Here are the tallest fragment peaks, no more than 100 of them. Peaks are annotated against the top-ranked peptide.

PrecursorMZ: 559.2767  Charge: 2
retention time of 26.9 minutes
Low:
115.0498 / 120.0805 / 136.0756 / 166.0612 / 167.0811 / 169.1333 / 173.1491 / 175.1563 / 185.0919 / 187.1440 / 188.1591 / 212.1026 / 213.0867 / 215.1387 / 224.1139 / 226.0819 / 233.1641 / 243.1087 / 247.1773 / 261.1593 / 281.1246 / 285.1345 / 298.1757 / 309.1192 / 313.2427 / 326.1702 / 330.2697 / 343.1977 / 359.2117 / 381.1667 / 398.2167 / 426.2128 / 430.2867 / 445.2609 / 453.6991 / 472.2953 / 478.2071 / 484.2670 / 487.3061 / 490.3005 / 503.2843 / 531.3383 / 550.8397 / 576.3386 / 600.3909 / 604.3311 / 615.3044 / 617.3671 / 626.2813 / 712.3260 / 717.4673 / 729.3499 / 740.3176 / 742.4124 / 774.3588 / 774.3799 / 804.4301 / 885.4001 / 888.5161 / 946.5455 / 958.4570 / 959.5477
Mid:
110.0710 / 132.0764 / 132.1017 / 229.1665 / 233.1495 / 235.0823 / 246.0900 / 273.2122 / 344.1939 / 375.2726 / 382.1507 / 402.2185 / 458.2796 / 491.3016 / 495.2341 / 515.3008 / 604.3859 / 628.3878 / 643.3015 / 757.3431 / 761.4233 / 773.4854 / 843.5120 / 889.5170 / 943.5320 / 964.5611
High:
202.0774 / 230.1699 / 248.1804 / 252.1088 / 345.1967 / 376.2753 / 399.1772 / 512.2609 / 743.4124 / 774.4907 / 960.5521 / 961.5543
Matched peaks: 110.0710 (imm H), 120.0805 (imm F), 132.1017 (y1), 215.1387 (y2-H2O), 224.1139 (a2), 233.1495 (y2), 235.0823 (b2-NH3), 252.1088 (b2), 343.1977 (y3-H2O), 381.1667 (b3-H2O), 382.1507 (b3-NH3), 398.2167 (int(HFL)), 399.1772 (b3), 484.2670 (a4), 495.2341 (b4-NH3), 512.2609 (b4), 615.3044 (a5), 643.3015 (b5), 729.3499 (a6), 740.3176 (b6-NH3), 757.3431 (b6), 885.4001 (b7)
Top candidate: NHFLMNQTL (high)
PTMs: none; Molecular formula: C49H76N14O14S; Theoretical neutral mass: 1116.5386 Da; Intensity explained: 28%; Backbone bonds with an ion: 7 of 8; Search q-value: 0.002; Precursor neutral mass: 1116.539 Da; Order not shown by the fragments: N1-H2

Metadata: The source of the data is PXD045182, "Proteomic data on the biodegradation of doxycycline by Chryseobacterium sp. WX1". The sample was obtained from Chryseobacterium sp. P567. Digest: trypsin. Instrument: Orbitrap Exploris 480 (fragmentation by HCD).